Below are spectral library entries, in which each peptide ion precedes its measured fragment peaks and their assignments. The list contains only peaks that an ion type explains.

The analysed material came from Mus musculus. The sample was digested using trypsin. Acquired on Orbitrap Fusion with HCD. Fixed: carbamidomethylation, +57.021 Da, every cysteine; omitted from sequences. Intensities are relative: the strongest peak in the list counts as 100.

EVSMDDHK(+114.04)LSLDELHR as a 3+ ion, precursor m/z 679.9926
104.052, 10 [imm(M)]
110.071, 14 [imm(H)]
175.119, 30 [y1]
201.123, 100 [a2]
211.107, 8 [b2-H2O]
219.079, 10 [internal-SM]
229.118, 14 [b2]
247.074, 11 [internal-MD]
298.140, 14 [b3-H2O]
312.177, 18 [y2]
335.172, 10 [y5²⁺]
425.261, 12 [y3]
435.228, 11 [y7²⁺]
554.306, 31 [y4]
669.330, 52 [y5]
738.883, 10 [y11²⁺]
782.414, 30 [y6]
796.393, 15 [y12²⁺]
869.445, 80 [y7]
896.426, 10 [y14-H2O²⁺]
896.929, 13 [y14-H2O²⁺+i]
905.432, 84 [y14²⁺]
982.529, 58 [y8]
1224.669, 22 [y9]
Posterior probability: 99%

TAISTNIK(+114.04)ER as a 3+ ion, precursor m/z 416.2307
145.097, 100 [a2]
157.133, 24 [internal-AI-CO]
161.092, 9 [internal-ST-CO]
171.077, 8 [internal-ST-H2O]
173.092, 44 [b2]
173.128, 14 [internal-IS-CO]
175.119, 50 [y1]
185.128, 10 [internal-AI]
189.087, 9 [internal-ST]
201.123, 16 [internal-IS]
303.130, 8 [internal-STN]
304.162, 38 [y2]
529.275, 9 [y3-NH3]
546.299, 94 [y3]
571.323, 10 [internal-TNIK(+114.04)]
659.383, 45 [y4]
756.396, 12 [y5-NH3]
773.428, 43 [y5]
874.476, 33 [y6]
944.487, 16 [y7-NH3]
961.507, 64 [y7]
Posterior probability: 99%

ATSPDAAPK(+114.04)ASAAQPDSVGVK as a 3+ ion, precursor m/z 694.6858
129.102, 6 [y1-H2O]
145.097, 8 [a2]
155.081, 24 [b2-H2O]
173.092, 8 [b2]
185.092, 6 [internal-SP]
213.087, 13 [internal-PD]
242.114, 22 [b3-H2O]
282.109, 9 [internal-SPD-H2O]
284.124, 19 [internal-PDA]
300.118, 10 [internal-SPD]
303.203, 16 [y3]
340.199, 9 [internal-PK(+114.04)]
351.195, 13 [y7²⁺]
355.161, 17 [internal-PDAA]
371.154, 6 [internal-SPDA]
411.236, 17 [internal-APK(+114.04)]
489.304, 13 [y5]
498.265, 8 [internal-PK(+114.04)AS]
569.305, 17 [internal-PK(+114.04)ASA]
604.327, 8 [y6]
640.341, 16 [internal-PK(+114.04)ASAA]
701.383, 100 [y7]
726.379, 8 [y14-NH3²⁺]
734.891, 75 [y14²⁺]
770.408, 9 [y15²⁺]
811.431, 6 [y8-H2O]
812.420, 16 [y8-NH3]
829.442, 11 [y8]
900.477, 25 [y9]
911.977, 7 [y18²⁺]
971.518, 13 [y10]
1058.547, 22 [y11]
1129.579, 23 [y12]
Posterior probability: 99%

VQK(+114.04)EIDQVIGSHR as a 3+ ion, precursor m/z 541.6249
175.119, 13 [y1]
211.107, 5 [b2-NH3]
228.134, 12 [b2]
244.093, 6 [internal-DQ]
285.161, 10 [y5²⁺]
372.187, 4 [internal-K(+114.04)E]
399.209, 8 [y3]
414.216, 4 [b6²⁺]
439.204, 4 [y4-NH3]
456.231, 83 [y4]
470.274, 5 [b3]
478.244, 4 [b7²⁺]
485.272, 7 [internal-K(+114.04)EI]
552.291, 5 [y5-NH3]
569.316, 100 [y5]
599.316, 5 [b4]
600.302, 6 [internal-K(+114.04)EID]
668.384, 27 [y6]
698.370, 8 [y11²⁺]
712.403, 7 [b5]
753.396, 4 [y12-H2O²⁺]
753.896, 5 [y12-H2O²⁺+i]
779.418, 7 [y7-NH3]
796.443, 9 [y7]
809.416, 4 [b6-H2O]
827.428, 11 [b6]
911.471, 9 [y8]
938.461, 5 [b7-NH3]
955.485, 14 [b7]
1024.554, 6 [y9]
1054.552, 5 [b8]
Posterior probability: 99%